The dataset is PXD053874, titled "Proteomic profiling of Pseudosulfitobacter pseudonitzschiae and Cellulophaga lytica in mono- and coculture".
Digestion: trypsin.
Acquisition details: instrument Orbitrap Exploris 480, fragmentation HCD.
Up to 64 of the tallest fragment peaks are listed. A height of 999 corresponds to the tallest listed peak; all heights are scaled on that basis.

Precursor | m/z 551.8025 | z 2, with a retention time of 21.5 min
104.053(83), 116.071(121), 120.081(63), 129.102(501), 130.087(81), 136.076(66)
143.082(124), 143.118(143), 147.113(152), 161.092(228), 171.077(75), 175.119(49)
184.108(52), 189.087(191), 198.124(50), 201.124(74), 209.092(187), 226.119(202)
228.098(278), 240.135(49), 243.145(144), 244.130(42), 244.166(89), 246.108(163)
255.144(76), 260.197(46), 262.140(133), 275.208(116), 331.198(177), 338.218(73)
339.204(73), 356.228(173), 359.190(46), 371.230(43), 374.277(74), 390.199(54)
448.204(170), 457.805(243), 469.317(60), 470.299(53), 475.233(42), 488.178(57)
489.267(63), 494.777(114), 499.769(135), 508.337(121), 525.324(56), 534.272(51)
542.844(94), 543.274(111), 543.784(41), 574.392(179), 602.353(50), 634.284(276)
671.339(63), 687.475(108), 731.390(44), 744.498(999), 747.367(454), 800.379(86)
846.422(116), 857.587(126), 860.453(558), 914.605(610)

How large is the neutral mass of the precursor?
The expression (m/z − 1.00728) × 2 evaluates to 1101.590 Da.

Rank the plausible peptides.
NKLLWGEDK, high

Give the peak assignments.
860.453 is y(7) | 129.102 is y(1)-18 | 747.367 is y(6) | 634.284 is y(5) | 226.119 is b(2)-17 | 356.228 is b(3) | 448.204 is y(4) | 147.113 is y(1) | 243.145 is b(2) | 262.140 is y(2) | 494.777 is y(8)^2 | 130.087 is y(1)-17 | 338.218 is b(3)-18 | 339.204 is b(3)-17 | 469.317 is b(4) | 488.178 is int. WGED | 244.130 is y(2)-18
Probable second peptide in the scan: STGIGLSIVKK/2 at m/z 551.85, with 189.087 is b(2) | 246.108 is b(3) | 275.208 is y(2) | 359.190 is b(4) | 374.277 is y(3) | 574.392 is y(5) | 687.475 is y(6) | 744.498 is y(7) | 857.587 is y(8) | 914.605 is y(9)